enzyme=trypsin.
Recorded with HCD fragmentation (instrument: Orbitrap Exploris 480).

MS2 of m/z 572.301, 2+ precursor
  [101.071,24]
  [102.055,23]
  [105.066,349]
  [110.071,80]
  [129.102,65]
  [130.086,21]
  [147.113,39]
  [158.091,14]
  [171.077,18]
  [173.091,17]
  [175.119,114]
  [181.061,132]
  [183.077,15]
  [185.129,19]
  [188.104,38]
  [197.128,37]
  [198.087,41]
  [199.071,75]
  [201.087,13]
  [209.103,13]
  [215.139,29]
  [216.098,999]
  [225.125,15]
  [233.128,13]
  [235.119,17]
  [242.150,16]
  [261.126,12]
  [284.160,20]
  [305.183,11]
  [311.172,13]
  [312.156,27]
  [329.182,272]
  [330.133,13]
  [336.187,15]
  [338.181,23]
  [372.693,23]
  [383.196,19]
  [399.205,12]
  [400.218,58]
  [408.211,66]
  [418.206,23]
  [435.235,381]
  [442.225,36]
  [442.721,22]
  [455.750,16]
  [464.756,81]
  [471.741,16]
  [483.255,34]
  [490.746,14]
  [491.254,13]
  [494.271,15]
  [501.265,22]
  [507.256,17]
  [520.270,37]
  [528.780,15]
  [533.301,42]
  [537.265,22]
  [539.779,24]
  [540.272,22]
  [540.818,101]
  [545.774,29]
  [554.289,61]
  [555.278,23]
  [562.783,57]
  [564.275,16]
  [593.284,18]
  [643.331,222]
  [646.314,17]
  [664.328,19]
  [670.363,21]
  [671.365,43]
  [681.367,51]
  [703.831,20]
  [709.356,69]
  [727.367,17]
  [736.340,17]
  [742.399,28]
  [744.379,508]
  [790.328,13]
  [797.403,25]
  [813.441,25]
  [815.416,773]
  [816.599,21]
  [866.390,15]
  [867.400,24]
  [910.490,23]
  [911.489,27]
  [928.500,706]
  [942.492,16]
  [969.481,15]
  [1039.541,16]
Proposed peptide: SQLATAHPYR
Certainty: very high, 99%
Formula: C50H78N16O15
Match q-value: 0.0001
Precursor neutral mass: 1142.587 Da
Residues the ladder does not order: A6-H7
Fragment matches: {"101.071": "imm Q", "110.071": "imm H", "158.091": "y(1)-NH3", "173.091": "int. AT", "175.119": "y(1)", "185.129": "int. LA", "188.104": "a(2)", "198.087": "b(2)-H2O", "199.071": "b(2)-NH3", "209.103": "int. AH", "216.098": "b(2)", "235.119": "int. HP", "242.150": "int. QL", "311.172": "b(3)-H2O", "312.156": "b(3)-NH3", "329.182": "b(3)", "338.181": "y(2)", "372.693": "y(6)++", "383.196": "b(4)-NH3", "399.205": "y(7)-H2O++", "400.218": "b(4)", "408.211": "y(7)++", "418.206": "y(3)-NH3", "435.235": "y(3)", "455.750": "y(8)-H2O++", "464.756": "y(8)++", "483.255": "b(5)-H2O", "501.265": "b(5)", "520.270": "y(9)-NH3++", "528.780": "y(9)++", "554.289": "b(6)-H2O", "555.278": "b(6)-NH3", "643.331": "y(5)", "681.367": "a(7)", "709.356": "b(7)", "744.379": "y(6)", "797.403": "y(7)-H2O", "815.416": "y(7)", "910.490": "y(8)-H2O", "928.500": "y(8)", "969.481": "b(9)", "1039.541": "y(9)-NH3"}